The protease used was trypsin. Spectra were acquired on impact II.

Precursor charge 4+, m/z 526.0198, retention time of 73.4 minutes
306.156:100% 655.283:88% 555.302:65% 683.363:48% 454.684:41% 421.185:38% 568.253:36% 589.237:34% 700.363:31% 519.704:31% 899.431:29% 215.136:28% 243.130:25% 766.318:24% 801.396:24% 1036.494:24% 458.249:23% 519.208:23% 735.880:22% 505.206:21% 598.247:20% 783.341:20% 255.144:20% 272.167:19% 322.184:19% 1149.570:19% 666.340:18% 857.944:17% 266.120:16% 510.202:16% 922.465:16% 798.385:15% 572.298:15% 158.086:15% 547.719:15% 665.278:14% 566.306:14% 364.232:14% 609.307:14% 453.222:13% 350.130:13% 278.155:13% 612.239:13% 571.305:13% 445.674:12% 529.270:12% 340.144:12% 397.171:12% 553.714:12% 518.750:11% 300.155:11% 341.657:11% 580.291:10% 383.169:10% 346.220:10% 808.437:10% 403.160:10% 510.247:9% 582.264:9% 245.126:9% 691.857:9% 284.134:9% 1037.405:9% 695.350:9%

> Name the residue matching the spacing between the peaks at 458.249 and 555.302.
The two peaks differ by 97.053; this matches proline (P), residue mass 97.053.

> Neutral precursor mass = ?
2100.050 Da; that is (m/z − 1.00728) times 4.

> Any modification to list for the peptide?
No, there is none to report.

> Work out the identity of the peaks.
y2-NH3+ = 255.144, y4++ = 278.155, internal GIE = 300.155, internal AHL = 322.184, internal MAH = 340.144, internal HLL = 364.232, y3+ = 458.249, y8++ = 518.750, y4+ = 555.302, y14+++ = 572.298, y5-NH3+ = 666.340, y5+ = 683.363, y11++ = 700.363, y12++ = 735.880, y6+ = 798.385, y13++ = 801.396, y14++ = 857.944, y7+ = 899.431, y15++ = 922.465, y8+ = 1036.494, y9+ = 1149.570

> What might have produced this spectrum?
1. SGIELMAHLLHTDQPWPR (confidence 0.99)

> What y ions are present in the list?
y3, y4, y5, y6, y7, y8, y9, y11, y12, y13, y14 and y15.

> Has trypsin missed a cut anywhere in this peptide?
None.

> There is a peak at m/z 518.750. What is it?
The identity of the m/z 518.750 peak is y8++: the last 8 residues (HTDQPWPR), charge 2+.

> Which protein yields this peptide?
Tail tubular protein B (gp34, A9J7C0), residues 46 to 63.